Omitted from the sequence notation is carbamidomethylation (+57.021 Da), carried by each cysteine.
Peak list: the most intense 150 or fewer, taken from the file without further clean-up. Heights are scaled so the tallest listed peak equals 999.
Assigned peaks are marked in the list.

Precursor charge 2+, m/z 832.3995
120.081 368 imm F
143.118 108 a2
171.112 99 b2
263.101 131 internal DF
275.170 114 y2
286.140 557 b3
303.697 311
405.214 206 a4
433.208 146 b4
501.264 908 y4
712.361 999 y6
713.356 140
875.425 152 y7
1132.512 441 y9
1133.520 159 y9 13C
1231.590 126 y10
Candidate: VADFVEQYPNPEQK
Confidence: 99%
Competing matches: -
Calculated monoisotopic mass: 1662.7890 Da
Precursor error: -2.7 ppm
Matched intensity: 91%
Cleavages seen: 8 of 13
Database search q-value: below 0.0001
Protein: Primosomal protein DnaI (dnaI, A0AAX1K212)
Neutral mass: 1662.784 Da

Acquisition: Sampled organism(s): Streptococcus mutans serotype C. The sample: material: cytoplasmic membrane; medium: Terleckyj defined medium; genotype: sfp deletion. Digest: trypsin. Data were collected on Q Exactive HF.